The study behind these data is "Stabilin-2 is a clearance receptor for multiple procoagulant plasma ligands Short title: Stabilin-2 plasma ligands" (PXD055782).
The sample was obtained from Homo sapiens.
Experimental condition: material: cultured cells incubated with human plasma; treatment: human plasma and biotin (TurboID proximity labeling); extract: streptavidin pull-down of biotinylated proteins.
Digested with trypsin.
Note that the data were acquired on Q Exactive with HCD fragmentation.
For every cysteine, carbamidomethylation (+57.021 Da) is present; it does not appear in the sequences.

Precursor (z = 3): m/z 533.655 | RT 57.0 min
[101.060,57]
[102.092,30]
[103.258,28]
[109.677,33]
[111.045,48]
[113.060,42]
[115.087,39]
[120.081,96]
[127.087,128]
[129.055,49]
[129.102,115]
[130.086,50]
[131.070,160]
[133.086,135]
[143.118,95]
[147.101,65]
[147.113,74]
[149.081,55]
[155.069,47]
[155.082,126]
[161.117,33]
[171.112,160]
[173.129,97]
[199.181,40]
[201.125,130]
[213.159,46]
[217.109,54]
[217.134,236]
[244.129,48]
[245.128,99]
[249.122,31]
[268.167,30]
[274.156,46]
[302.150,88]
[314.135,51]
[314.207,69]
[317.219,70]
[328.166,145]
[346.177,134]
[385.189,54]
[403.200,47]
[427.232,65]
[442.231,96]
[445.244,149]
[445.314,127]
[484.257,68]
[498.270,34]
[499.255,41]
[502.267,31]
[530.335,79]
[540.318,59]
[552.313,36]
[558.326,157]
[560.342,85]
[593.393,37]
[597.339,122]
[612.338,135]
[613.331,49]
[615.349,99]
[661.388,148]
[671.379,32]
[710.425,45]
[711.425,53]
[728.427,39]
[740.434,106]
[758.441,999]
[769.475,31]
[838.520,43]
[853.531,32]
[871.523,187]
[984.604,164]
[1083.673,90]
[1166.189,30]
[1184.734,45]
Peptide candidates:
1. LGPFTVLLPTDKGLK, probability 0.99
Mods: none
Calculated mass: 1597.9443 Da
Intensity explained: 75%
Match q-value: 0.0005
Peaks accounted for:
m/z 120.081: immonium F
m/z 127.087: internal-GP-CO
m/z 129.102: y1-H2O
m/z 130.086: y1-NH3
m/z 143.118: a2
m/z 147.113: y1
m/z 155.082: internal-GP
m/z 171.112: b2
m/z 173.129: internal-TV-CO
m/z 201.125: internal-TV
m/z 213.159: internal-VL
m/z 217.134: internal-PF-CO
m/z 244.129: internal-DK
m/z 245.128: internal-PF
m/z 249.122: internal-FT
m/z 268.167: b3
m/z 302.150: internal-GPF
m/z 314.135: internal-PTD
m/z 314.207: internal-TVL
m/z 317.219: y3
m/z 328.166: internal-PFT-H2O
m/z 346.177: internal-PFT
m/z 403.200: internal-GPFT
m/z 442.231: internal-PTDK
m/z 445.244: internal-PFTV
m/z 445.314: y4
m/z 498.270: b5-H2O
m/z 558.326: internal-PFTVL
m/z 560.342: y5
m/z 597.339: b6-H2O
m/z 612.338: internal-PTDKGL
m/z 615.349: b6
m/z 661.388: y6
m/z 710.425: b7-H2O
m/z 728.427: b7
m/z 740.434: y7-H2O
m/z 758.441: y7
m/z 871.523: y8
m/z 984.604: y9
m/z 1083.673: y10
m/z 1184.734: y11